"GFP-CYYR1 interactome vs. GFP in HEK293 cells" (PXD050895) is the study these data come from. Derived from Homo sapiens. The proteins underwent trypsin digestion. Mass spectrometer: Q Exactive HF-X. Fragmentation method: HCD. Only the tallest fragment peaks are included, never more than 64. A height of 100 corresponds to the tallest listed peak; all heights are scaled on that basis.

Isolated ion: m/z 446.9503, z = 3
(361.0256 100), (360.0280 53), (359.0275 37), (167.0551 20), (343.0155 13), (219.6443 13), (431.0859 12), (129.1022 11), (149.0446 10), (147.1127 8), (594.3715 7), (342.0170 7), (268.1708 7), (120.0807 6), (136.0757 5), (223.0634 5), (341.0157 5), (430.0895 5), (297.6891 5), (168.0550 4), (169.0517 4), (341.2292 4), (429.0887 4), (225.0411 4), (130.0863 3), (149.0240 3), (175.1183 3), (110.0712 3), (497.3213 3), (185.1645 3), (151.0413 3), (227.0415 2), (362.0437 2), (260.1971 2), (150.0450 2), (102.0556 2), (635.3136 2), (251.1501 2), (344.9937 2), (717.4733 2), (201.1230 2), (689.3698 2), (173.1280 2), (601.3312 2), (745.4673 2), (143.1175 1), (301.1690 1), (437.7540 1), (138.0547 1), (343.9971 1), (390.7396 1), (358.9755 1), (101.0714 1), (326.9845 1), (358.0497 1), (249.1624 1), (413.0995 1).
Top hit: RAIPPPLPPKPR
Estimated confidence: 90%
Close rivals: n/a
Elemental formula: C63H107N19O13
Precursor mass error: -0.4 ppm
Backbone bonds with an ion: 6 of 11
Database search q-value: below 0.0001
Source protein: Mitogen-activated protein kinase kinase kinase kinase 5 (MAP4K5, Q9Y4K4)
Protein's organism: Homo sapiens
Order not shown by the fragments: R1-I3, P6-L7, P9-P11
Marked peaks:
| m/z | ion |
|---|---|
| 175.12 | y1 |
| 219.64 | b4(2+) |
| 249.16 | y4(2+) |
| 268.17 | b5(2+) |
| 297.69 | y5(2+) |
| 341.23 | b3 |
| 497.32 | y4 |
| 594.37 | y5 |
| 717.47 | a7 |
| 745.47 | b7 |